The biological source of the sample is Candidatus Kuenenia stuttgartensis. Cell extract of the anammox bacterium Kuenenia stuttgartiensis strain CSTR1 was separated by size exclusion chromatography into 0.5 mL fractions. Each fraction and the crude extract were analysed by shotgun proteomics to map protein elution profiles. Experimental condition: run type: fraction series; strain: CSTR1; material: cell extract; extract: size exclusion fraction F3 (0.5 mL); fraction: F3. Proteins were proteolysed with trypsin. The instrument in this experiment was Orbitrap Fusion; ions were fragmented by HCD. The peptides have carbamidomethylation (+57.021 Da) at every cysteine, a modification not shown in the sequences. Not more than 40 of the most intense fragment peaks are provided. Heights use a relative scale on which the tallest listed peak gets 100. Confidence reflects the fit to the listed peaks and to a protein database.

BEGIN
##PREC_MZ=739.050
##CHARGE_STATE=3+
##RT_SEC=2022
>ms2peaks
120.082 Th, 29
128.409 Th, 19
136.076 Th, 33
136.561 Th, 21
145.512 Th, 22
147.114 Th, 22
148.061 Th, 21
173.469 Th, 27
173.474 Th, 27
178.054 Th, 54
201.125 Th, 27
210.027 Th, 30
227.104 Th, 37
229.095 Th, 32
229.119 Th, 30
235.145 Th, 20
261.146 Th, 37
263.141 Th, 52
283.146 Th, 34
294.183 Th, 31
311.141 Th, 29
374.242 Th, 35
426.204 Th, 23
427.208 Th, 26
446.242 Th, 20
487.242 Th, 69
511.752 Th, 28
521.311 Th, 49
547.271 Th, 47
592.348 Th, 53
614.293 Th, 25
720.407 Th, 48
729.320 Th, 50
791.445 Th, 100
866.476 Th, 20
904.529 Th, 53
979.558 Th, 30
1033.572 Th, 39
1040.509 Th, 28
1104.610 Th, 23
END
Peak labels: 147.114 (y1 +K) | 374.242 (y3 +NI) | 521.311 (y4 +F) | 592.348 (y5 +A) | 720.407 (y6 +Q) | 791.445 (y7 +A) | 904.529 (y8 +L) | 1033.572 (y9 +E) | 1104.610 (y10 +A) | 229.095 (b2 +NN) | 614.293 (b6) | 729.320 (b7 +D) | 1040.509 (b10 +PLT) | 201.125 (ID-CO internal) | 229.119 (ID internal) | 446.242 (AFNI internal) | 120.082 (immonium F)
Peptide call: NNSGQIDPLTAAELAQAFNIK - 0.99
Formula: C96H155N27O33
Monoisotopic mass: 2214.1281 Da
Matched intensity: 47%
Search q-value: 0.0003
Protein's organism: Kuenenia stuttgartiensis